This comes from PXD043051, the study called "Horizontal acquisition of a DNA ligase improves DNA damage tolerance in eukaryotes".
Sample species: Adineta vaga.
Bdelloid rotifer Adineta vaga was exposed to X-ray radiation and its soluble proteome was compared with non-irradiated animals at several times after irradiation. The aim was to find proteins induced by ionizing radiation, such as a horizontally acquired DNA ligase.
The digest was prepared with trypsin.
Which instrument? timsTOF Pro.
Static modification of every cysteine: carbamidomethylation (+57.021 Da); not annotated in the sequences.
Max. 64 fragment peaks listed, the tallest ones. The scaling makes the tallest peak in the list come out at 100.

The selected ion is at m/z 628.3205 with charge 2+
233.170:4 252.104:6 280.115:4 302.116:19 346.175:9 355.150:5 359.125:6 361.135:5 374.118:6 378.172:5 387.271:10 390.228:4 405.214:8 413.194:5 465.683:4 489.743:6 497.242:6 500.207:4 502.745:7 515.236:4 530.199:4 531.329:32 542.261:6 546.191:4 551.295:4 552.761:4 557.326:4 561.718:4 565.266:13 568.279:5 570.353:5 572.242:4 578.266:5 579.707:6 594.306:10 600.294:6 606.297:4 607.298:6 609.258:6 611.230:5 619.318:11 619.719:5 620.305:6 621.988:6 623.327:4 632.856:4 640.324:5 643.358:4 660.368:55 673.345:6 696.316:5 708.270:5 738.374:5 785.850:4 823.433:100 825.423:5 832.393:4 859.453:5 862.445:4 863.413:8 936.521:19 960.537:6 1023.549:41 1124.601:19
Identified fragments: 387.271 = y3+ +IVR | 531.329 = y5+ +GS | 660.368 = y6+ +E | 823.433 = y7+ +Y | 936.521 = y8+ +I | 1023.549 = y9+ +S | 1124.601 = y10+ +T | 302.116 = b3-H2O+ | 578.266 = b5-H2O+ | 619.318 = parent-H2O++
Proposed sequence: MTSIYEGSIVR
Conf.: confident, 99%
Chemical formula: C54H90N14O18S
Calculated mass: 1254.6278 Da
Share of listed intensity explained: 51%
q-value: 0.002